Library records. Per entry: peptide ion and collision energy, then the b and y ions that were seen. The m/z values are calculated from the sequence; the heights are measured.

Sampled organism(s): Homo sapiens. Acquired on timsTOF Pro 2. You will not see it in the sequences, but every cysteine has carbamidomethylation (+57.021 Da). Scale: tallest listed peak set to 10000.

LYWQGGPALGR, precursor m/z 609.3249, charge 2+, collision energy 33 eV
627.357, 10000 [y7]
755.416, 4062 [y8]
941.495, 2393 [y9]
570.336, 1847 [y6]
513.314, 1448 [y5]
463.234, 1196 [b3]
277.155, 1078 [b2]
873.425, 931 [b8]
232.140, 886 [y2]
345.224, 827 [y3]
648.314, 753 [b5]
1104.558, 709 [y10]
591.293, 665 [b4]
705.336, 605 [b6]

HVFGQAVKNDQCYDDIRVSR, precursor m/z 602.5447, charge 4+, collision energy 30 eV
315.706, 10000 [y5^2]
430.733, 6484 [y7^2]
569.283, 5742 [b5]
713.823, 5269 [y11^2]
656.309, 4663 [y10^2]
834.892, 4595 [y13^2]
612.810, 4055 [b11^2]
739.389, 3987 [b7]
640.320, 3445 [b6]
630.405, 3379 [y5]

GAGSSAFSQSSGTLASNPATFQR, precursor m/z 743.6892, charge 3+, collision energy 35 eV
719.383, 10000 [y6]
833.426, 7773 [y7]
920.458, 5884 [y8]
991.496, 5312 [y9]
360.195, 4343 [y6^2]
551.294, 4285 [y4]
675.344, 4229 [y13^2]
578.257, 3428 [b7]
450.246, 3201 [y3]
1022.490, 3142 [y20^2]
431.188, 3030 [b6]
665.289, 2915 [b8]
273.119, 2856 [b4]
1436.713, 2856 [y14]
967.412, 2800 [b11]
793.348, 2629 [b9]
1262.649, 2571 [y12]
1125.481, 2457 [b13]
1309.602, 2114 [b15]
880.380, 2057 [b10]
826.405, 1943 [y16^2]
1238.565, 1714 [b14]
1024.433, 1257 [b12]
622.331, 514 [y5]

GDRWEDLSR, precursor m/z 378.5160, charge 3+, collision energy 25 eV
490.262, 10000 [y4]
375.235, 4468 [y3]
329.157, 3503 [b3]
759.306, 2323 [b6]
515.236, 2185 [b4]
481.246, 1851 [y7^2]
805.384, 1693 [y6]
538.760, 1654 [y8^2]
644.279, 1654 [b5]
619.305, 1516 [y5]
262.151, 1456 [y2]
380.156, 945 [b6^2]

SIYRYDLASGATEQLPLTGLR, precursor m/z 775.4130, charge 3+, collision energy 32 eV
656.409, 10000 [y6]
798.378, 3525 [b6]
649.822, 2340 [b12^2]
563.780, 2274 [b10^2]
769.493, 2166 [y7]
1069.531, 1829 [b9]
897.552, 1490 [y8]
599.843, 1393 [y11^2]
599.299, 1360 [b11^2]
982.499, 1295 [b8]
1197.590, 1295 [b11]
385.250, 1251 [y7^2]
559.356, 1240 [y5]
628.354, 1121 [y12^2]
834.915, 1121 [b15^2]
328.708, 1055 [y6^2]
778.373, 1044 [b14^2]
446.272, 990 [y4]
491.753, 969 [b8^2]
714.344, 969 [b13^2]
345.224, 925 [y3]
1198.679, 925 [y11]
535.269, 859 [b9^2]
883.441, 816 [b16^2]
1127.642, 805 [y10]
1026.594, 784 [y9]
671.870, 773 [y13^2]
364.187, 696 [b3]
449.279, 674 [y8^2]
564.325, 664 [y10^2]
1019.018, 620 [b19^2]
1062.558, 620 [y19^2]
939.983, 577 [b17^2]
1298.638, 555 [b12]
1427.680, 544 [b13]
683.351, 511 [b5]
520.288, 490 [b4]
1126.553, 468 [b10]
911.462, 457 [b7]
1255.700, 337 [y12]
1668.823, 327 [b15]
1555.739, 294 [b14]

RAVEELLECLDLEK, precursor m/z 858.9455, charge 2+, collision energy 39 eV
940.510, 10000 [b8]
698.383, 7871 [b6]
811.467, 6333 [b7]
1213.625, 4260 [b10]
456.257, 3965 [b4]
617.350, 3906 [y5]
389.239, 3550 [y3]
906.424, 3254 [y7]
585.299, 2722 [b5]
1100.541, 2603 [b9]
1328.651, 2012 [b11]
1570.778, 1893 [b13]
1441.736, 1420 [b12]
777.381, 651 [y6]
1019.508, 592 [y8]

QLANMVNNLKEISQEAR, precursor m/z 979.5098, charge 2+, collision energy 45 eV
832.416, 10000 [y7]
558.270, 7036 [b5]
427.230, 4709 [b4]
590.289, 4534 [y5]
375.199, 4243 [y3]
771.382, 4187 [b7]
1187.638, 3953 [y10]
242.150, 3547 [b2]
960.511, 3372 [y8]
313.187, 3140 [b3]
1368.730, 3081 [b12]
703.373, 3022 [y6]
885.425, 2966 [b8]
1073.595, 2791 [y9]
1301.681, 2441 [y11]
1531.790, 1976 [y13]
503.257, 1860 [y4]
657.339, 1628 [b6]
998.509, 1221 [b9]
1255.646, 1163 [b11]
1400.749, 640 [y12]
1126.604, 581 [b10]

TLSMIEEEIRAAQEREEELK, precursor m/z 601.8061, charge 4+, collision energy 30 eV
929.961, 10000 [y15^2]
1046.507, 6147 [b9]
986.503, 4844 [y16^2]
865.439, 4792 [y14^2]
433.212, 4324 [b4]
530.767, 4219 [y8^2]
736.397, 3489 [y12^2]
800.918, 3281 [y13^2]
1095.539, 3125 [y18^2]
260.197, 2656 [y2]
518.282, 2396 [y4]
803.426, 1406 [y6]
1008.489, 1198 [b17^2]

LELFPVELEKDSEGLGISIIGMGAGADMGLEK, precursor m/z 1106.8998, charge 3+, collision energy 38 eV
948.445, 10000 [y10]
763.365, 8672 [y7]
276.155, 7061 [y2]
1362.676, 6992 [y14]
243.134, 6782 [b2]
979.012, 6782 [b18^2]
1120.607, 6646 [b21^2]
725.357, 6152 [y15^2]
1250.156, 5874 [b24^2]
850.443, 5386 [b15^2]
1186.127, 5312 [b22^2]
681.841, 5176 [y14^2]
503.286, 5103 [b4]
1214.638, 4966 [b23^2]
1136.507, 4824 [y12]
699.408, 4756 [b6]
810.410, 4614 [y17^2]
820.387, 4614 [y8]
878.954, 4546 [b16^2]
577.301, 4336 [y5]
935.496, 4265 [b17^2]
1035.554, 4265 [b19^2]
1246.125, 4265 [y25^2]
1079.486, 4126 [y11]
891.424, 4055 [y9]
1408.706, 4055 [y28^2]
600.339, 3635 [b5]
828.450, 3567 [b7]
1092.096, 3567 [b20^2]
625.299, 3428 [y13^2]
1278.667, 3428 [b25^2]
356.218, 2937 [b3]
941.534, 2937 [b8]
692.328, 2798 [y6]
1449.708, 2307 [y15]
1249.592, 1888 [y13]